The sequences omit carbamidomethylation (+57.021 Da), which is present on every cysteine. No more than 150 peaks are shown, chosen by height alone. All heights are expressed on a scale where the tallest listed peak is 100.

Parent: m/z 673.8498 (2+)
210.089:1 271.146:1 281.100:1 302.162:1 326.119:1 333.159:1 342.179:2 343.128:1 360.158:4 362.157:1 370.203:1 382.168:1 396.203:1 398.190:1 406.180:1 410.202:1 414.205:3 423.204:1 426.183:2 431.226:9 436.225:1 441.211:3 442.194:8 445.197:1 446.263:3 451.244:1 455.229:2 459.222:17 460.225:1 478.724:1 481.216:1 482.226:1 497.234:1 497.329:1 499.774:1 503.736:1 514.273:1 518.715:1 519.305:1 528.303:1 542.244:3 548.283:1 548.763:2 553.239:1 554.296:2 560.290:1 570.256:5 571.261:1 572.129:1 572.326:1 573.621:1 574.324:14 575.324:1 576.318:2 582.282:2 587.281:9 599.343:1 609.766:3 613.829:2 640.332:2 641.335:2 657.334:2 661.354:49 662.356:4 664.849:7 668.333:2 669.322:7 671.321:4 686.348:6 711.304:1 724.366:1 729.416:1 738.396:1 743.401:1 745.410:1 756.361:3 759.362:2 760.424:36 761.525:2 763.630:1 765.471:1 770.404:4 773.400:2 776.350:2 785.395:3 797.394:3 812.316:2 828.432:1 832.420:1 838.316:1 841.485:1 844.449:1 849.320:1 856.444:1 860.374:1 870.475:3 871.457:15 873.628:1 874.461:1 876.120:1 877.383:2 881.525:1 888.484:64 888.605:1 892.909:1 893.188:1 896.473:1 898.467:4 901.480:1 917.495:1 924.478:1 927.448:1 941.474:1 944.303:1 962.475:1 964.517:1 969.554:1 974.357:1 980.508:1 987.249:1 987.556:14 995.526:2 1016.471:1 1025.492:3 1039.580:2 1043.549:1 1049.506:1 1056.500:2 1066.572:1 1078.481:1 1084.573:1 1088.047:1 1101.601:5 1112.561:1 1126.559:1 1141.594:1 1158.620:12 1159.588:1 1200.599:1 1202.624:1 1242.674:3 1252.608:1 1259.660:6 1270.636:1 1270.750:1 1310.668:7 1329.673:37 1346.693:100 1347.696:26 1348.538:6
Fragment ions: 446.263 y4, 574.324 y6 +GA, 661.354 y7 +S, 760.424 y8 +V, 888.484 y9 +Q, 987.556 y10 +V, 1101.601 y11 +N, 1158.620 y12 +G, 1259.660 y13 +T, 360.158 b4, 459.222 b5 +V, 587.281 b6 +Q, 686.348 b7 +V, 1016.471 b11, 1200.599 b13 +LA, 743.401 y8-NH3, 870.475 y9-H2O, 871.457 y9-NH3, 1084.573 y11-NH3, 1141.594 y12-NH3, 343.128 b4-NH3, 441.211 b5-H2O, 442.194 b5-NH3, 570.256 b6-NH3, 668.333 b7-H2O, 669.322 b7-NH3, 756.361 b8-NH3, 431.226 a5, 664.849 p-H2O²⁺, 1346.693 p, 342.179 internal NVQ, 460.225 b5 iso1, 571.261 b6-NH3 iso1, 575.324 y6 iso1, 662.356 y7 iso1, 1347.696 p iso1
Call: STGNVQVSGADLAK
Confidence: 0.99
Lower-ranked matches: none in contention
Modified residues: none; Elemental formula: C55H95N17O22; Precursor error: +1.0 ppm; Explained intensity: 70%; Measured neutral mass: 1345.685 Da; Stretches of unproven order: G9-A10, L12-A13

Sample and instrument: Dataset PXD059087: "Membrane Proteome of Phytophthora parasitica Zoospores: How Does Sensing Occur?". Source species: Phytophthora nicotianae. The sample: material: zoospore flagella membrane fraction; time: zoospore stage; medium: V8 liquid medium, then 2% water agar for 7 days, zoospores released in water; extract: membrane-enriched (Mem-PER), SDS-PAGE gel band in-gel tryptic digest. The digest was prepared with trypsin. Analysis was carried out on timsTOF Pro.